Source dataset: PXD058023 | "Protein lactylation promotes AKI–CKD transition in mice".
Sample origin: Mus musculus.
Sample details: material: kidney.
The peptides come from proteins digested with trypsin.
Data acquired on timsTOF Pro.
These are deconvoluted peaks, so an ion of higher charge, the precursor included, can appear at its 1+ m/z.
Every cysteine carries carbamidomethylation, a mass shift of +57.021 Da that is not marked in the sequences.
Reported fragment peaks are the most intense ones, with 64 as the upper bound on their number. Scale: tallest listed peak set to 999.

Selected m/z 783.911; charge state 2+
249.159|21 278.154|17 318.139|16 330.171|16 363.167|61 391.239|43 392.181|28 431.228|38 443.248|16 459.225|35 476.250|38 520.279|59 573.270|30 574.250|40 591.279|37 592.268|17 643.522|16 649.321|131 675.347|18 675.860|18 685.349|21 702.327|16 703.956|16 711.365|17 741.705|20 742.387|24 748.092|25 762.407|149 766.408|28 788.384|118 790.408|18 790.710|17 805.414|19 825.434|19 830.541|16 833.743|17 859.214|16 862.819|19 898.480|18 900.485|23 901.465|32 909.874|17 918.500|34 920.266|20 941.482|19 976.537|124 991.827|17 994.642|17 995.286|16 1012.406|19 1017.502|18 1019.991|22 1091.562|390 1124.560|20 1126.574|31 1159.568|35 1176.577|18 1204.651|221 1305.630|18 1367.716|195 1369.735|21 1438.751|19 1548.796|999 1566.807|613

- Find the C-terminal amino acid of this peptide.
  Lysine, symbol K.

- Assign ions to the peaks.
  278.154 y(2), 391.239 y(3), 520.279 y(4), 649.321 y(5), 762.407 y(6), 976.537 y(7), 1091.562 y(8), 1204.651 y(9), 1367.716 y(10), 1438.751 y(11), 363.167 b(3), 476.250 b(4), 591.279 b(5), 805.414 b(6), 918.500 b(7), 1176.577 b(9), 675.347 y(10)-H2O(2+), 711.365 y(11)-NH3(2+), 459.225 b(4)-NH3, 573.270 b(5)-H2O, 574.250 b(5)-NH3, 788.384 b(6)-NH3, 900.485 b(7)-H2O, 901.465 b(7)-NH3, 1159.568 b(9)-NH3, 1566.807 precursor, 392.181 internal YID, 443.248 internal IDK[hydroxyisobutyryl]

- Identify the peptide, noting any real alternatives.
  QAYIDK[hydroxyisobutyryl]LEELMK
How sure: fairly high
Competing matches: none in contention

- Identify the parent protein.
  Heat shock protein 105 kDa (Hsph1, Q61699), residues 687 to 698.